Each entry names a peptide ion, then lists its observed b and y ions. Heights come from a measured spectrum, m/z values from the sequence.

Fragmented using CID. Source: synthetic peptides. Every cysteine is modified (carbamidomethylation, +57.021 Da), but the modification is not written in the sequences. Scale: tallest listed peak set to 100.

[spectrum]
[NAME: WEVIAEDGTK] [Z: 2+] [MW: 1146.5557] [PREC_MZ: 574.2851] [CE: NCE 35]
m/z,Relative intensity (%),Annotation
305.182,3,y3
316.129,48,b2
415.198,31,b3
416.724,5,y8++
420.209,5,y4
528.282,13,b4
549.251,10,y5
599.319,3,b5
620.289,39,y6
728.361,2,b6
733.373,58,y7
832.441,100,y8
843.388,3,b7
961.484,6,y9

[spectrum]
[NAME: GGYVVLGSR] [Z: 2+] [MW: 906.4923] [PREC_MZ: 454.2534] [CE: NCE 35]
m/z,Relative intensity (%),Annotation
175.119,3,y1
262.151,13,y2
278.114,16,b3
319.172,100,y3
377.182,44,b4
397.232,9,y7++
432.257,68,y4
476.250,46,b5
531.325,68,y5
589.334,97,b6
630.393,22,y6
646.356,14,b7
733.388,3,b8

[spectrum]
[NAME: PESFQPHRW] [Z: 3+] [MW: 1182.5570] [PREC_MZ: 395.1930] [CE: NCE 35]
m/z,Relative intensity (%),Annotation
205.097,15,y1
227.103,19,b2
249.632,2,y3++
298.159,31,y4++
314.135,6,b3
361.198,13,y2
362.188,5,y5++
412.190,2,b7++
435.722,5,y6++
461.203,13,b4
479.238,100,y7++
490.241,44,b8++
498.257,14,y3
543.759,31,y8++
589.262,7,b5
595.310,84,y4
723.369,3,y5